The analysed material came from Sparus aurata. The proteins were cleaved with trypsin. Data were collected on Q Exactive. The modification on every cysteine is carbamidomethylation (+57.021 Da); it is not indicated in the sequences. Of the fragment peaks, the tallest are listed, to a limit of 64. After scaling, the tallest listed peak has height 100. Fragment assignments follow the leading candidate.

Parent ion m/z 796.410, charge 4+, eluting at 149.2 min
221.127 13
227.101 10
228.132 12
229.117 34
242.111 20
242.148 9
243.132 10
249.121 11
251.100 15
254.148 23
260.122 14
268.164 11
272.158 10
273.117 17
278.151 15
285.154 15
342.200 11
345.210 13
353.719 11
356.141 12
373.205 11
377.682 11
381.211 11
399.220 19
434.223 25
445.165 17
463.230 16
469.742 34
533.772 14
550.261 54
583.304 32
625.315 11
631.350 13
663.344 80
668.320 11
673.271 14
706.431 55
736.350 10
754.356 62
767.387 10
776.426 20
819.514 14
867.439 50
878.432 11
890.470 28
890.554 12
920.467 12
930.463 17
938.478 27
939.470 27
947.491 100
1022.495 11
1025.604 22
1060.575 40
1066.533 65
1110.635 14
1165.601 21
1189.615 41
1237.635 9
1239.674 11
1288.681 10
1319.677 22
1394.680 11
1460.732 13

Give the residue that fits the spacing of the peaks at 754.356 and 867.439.
Gap 113.083: leucine or isoleucine (L/I), residue mass 113.084.

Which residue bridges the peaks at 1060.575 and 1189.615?
Subtraction gives 129.040, which matches the residue mass of glutamate (E) (129.043).

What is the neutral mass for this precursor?
Subtract 1.00728 from the m/z and multiply the result by 4: 3181.611 Da.

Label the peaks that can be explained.
278.15 (y2 +MK) | 463.23 (y4 +NA) | 550.26 (y5 +S) | 663.34 (y6 +I) | 776.43 (y7 +I) | 890.47 (y8 +N) | 947.49 (y9 +G) | 1060.58 (y10 +I) | 1189.62 (y11 +E) | 1288.68 (y12 +V) | 1460.73 (y14 +GD) | 399.22 (b4) | 625.32 (b6 +PE) | 754.36 (b7 +E) | 867.44 (b8 +I) | 938.48 (b9 +A) | 1066.53 (b10 +Q) | 1165.60 (b11 +V) | 930.46 (y9-17) | 381.21 (b4-18) | 736.35 (b7-18) | 920.47 (b9-18) | 1319.68 (b13-18) | 227.10 (int PE) | 228.13 (int QV) | 229.12 (int VE) | 243.13 (int EI) | 254.15 (int VAT-18) | 272.16 (int VAT) | 273.12 (int SAN) | 285.15 (int IGN) | 342.20 (int VEI) | 356.14 (int PEE) | 373.21 (int ATIS) | 668.32 (int PEEIAQ)

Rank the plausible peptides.
PVTTPEEIAQVATISANGDVEIGNIISNAMK
Posterior probability: 99%

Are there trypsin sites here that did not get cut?
No, none.